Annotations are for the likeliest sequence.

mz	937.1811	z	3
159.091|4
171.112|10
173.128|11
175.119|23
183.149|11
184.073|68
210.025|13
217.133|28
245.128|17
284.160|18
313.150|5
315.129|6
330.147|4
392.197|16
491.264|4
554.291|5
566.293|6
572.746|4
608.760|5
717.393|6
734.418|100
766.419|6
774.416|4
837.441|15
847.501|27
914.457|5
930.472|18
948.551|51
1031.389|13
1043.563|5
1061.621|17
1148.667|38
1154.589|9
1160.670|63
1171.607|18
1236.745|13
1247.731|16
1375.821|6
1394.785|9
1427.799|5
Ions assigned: 175.119 is y1 +R | 734.418 is y6 | 847.501 is y7 +L | 948.551 is y8 +T | 1148.667 is y10 +SL | 1247.731 is y11 +V | 171.112 is b2 +GL | 554.291 is b6 | 1171.607 is b12 | 717.393 is y6-NH3 | 1154.589 is b12-NH3 | 217.133 is int(PF-CO) | 245.128 is int(PF) | 313.150 is int(PNT) | 392.197 is int(PFF) | 491.264 is int(PFFV)
Likeliest peptide: GLAPNTGLTAFQPFFVSLTLPYSVIR 90%
Chemical formula: C134H205N31O35
Mass error: +0.0 ppm
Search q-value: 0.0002
Measured neutral mass: 2808.521 Da
Termini: one end was not made by the enzyme

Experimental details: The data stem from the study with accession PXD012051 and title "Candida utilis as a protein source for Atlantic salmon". Species of origin: Salmo salar. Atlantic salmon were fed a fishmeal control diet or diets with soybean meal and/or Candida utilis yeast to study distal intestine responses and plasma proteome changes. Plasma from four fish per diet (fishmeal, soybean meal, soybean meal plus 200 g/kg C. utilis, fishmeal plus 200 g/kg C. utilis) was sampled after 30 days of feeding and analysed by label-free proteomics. Recorded for this sample: material: blood plasma. Peptides were generated by digestion with trypsin. Spectra were acquired on Q Exactive.